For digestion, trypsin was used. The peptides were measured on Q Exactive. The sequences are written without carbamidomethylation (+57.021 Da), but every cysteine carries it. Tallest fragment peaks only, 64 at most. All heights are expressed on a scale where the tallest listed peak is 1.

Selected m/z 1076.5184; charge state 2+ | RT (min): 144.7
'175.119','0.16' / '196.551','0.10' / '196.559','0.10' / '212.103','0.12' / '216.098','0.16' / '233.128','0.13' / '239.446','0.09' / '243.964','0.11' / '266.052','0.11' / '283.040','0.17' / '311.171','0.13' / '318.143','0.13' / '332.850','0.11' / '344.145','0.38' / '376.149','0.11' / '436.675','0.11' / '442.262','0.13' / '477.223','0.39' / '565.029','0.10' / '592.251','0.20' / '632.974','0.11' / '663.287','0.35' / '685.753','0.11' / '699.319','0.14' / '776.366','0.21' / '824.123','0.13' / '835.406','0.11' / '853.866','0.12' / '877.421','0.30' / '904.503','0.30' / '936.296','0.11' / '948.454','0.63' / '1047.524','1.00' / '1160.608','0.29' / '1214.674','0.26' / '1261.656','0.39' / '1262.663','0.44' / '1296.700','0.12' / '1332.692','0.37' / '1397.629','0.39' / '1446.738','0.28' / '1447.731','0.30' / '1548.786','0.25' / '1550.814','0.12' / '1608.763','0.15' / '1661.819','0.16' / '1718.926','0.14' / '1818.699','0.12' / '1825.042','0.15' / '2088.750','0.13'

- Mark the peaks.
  [(175.119, "y1 +R"), (477.223, "y4 +ACA"), (592.251, "y5 +D"), (663.287, "y6 +A"), (776.366, "y7 +L"), (877.421, "y8 +T"), (948.454, "y9 +A"), (1047.524, "y10 +V"), (1160.608, "y11 +I"), (1261.656, "y12 +T"), (1332.692, "y13 +A"), (1446.738, "y14 +N"), (1661.819, "y16 +NT"), (344.145, "b3 +DDL"), (216.098, "int NT"), (1262.663, "y12 M+1"), (1447.731, "y14 M+1")]

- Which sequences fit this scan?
  DDLFNTNATIVATLADACAR
Est. probability: 0.99